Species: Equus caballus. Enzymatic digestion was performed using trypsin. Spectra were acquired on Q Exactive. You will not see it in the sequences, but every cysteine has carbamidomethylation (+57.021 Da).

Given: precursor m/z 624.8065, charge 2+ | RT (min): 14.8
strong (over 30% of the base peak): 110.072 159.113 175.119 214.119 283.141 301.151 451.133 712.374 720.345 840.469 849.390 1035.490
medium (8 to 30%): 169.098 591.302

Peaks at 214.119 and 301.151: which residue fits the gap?
It works out to 87.032, which fits serine (S) (residue mass 87.032).

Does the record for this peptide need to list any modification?
Negative.

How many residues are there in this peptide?
Residue count: 10.

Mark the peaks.
175.119 -> y(1); 214.119 -> b(2); 283.141 -> b(3)-H2O; 301.151 -> b(3); 591.302 -> y(4); 720.345 -> y(5); 849.390 -> y(6); 1035.490 -> y(8)

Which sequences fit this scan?
VNSVEECQKR, 0.99

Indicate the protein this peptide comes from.
Kallikrein B1 (KLKB1, A0A5F5PM23), residues 491 to 500.